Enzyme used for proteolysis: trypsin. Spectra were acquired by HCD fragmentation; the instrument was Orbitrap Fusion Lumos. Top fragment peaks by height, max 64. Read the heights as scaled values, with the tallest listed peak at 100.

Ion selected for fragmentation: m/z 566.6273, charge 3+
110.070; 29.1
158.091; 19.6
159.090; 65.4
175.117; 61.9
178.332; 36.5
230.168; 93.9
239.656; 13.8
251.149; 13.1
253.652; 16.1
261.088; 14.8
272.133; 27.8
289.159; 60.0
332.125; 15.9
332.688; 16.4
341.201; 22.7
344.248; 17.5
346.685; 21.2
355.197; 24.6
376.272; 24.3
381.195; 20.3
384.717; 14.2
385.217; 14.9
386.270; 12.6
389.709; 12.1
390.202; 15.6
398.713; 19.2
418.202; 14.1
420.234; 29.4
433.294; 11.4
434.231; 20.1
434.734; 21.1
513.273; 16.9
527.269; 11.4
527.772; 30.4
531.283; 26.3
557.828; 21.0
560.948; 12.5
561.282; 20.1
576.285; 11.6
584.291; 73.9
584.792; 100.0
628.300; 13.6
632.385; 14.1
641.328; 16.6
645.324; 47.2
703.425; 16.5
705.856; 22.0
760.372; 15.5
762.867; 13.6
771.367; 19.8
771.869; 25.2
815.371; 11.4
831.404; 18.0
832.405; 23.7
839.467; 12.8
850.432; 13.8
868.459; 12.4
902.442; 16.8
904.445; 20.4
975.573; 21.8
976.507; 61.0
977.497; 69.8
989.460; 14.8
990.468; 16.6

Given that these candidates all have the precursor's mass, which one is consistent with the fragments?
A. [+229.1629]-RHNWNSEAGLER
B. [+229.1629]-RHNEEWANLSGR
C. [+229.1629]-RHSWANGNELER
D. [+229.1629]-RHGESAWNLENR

D, i.e. [+229.1629]-RHGESAWNLENR. Matches among the b and y ions: 4 for A, 2 for B, 5 for C and 13 for D.

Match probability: 99%
Annotation: 110.070: imm H; 158.091: y_1-NH3+; 159.090: imm W; 175.117: y_1+; 230.168: tag ion; 253.652: b_2-NH3++; 272.133: y_2-NH3+; 289.159: y_2+; 346.685: b_4-NH3++; 355.197: b_4++; 386.270: b_1+; 389.709: b_5-H2O++; 390.202: b_5-NH3++; 398.713: b_5++; 418.202: y_3+; 434.231: b_6++; 434.734: b_6++ iso1; 513.273: y_4-H2O+; 527.269: b_7++; 531.283: y_4+; 560.948: prec-NH3+++; 561.282: prec-NH3+++ iso1; 584.291: b_8++; 584.792: b_8++ iso1; 628.300: y_5-NH3+; 645.324: y_5+; 831.404: y_6+; 850.432: b_6-NH3+; 902.442: y_7+